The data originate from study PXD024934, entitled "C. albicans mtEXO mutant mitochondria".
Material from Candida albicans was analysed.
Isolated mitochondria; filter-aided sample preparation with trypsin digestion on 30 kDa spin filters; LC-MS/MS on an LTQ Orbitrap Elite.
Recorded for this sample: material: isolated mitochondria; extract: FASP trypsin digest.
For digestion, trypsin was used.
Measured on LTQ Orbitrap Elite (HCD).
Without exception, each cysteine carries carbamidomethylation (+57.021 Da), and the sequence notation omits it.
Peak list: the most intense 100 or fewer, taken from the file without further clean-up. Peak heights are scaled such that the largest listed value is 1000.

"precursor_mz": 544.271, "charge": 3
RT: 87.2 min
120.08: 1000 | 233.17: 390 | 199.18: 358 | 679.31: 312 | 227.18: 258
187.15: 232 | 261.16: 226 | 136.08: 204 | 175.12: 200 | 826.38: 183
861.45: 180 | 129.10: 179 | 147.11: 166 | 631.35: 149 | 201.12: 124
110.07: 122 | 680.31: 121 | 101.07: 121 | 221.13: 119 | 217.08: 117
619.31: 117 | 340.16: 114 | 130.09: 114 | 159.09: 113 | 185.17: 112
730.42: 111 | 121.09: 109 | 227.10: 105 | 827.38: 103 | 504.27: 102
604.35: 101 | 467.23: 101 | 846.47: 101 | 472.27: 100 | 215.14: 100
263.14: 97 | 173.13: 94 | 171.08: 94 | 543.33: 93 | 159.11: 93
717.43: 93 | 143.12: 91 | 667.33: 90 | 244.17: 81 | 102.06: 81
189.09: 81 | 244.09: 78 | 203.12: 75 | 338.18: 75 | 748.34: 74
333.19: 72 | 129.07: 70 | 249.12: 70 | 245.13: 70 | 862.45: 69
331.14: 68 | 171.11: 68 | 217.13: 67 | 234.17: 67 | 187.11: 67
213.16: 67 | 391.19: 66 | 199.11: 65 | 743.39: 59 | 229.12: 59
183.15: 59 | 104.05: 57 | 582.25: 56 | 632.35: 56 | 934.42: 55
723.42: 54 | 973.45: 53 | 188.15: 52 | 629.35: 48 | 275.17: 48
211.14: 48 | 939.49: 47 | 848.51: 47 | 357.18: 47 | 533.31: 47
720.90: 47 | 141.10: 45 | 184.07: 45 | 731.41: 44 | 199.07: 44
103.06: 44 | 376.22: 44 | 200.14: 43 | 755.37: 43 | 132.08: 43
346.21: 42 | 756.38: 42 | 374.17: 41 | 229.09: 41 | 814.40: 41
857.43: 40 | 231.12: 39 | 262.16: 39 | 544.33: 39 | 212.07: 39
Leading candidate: VLADGIQDAEDLSER
Confidence: 0.90
Mods: none; Intensity explained: 10%; Cleavages seen: 7 of 14; From protein: Asr2p (ASR2, A0A1D8PTU7); Location: 209-223; Measured neutral mass: 1629.791 Da
Peaks accounted for: 175.12 -> y1+ | 391.19 -> y3+ | 504.27 -> y4+ | 619.31 -> y5+ | 748.34 -> y6+ | 934.42 -> y8+ | 213.16 -> b2+ | 374.17 -> y3-NH3+ | 185.17 -> a2+ | 101.07 -> immonium Q | 102.06 -> immonium E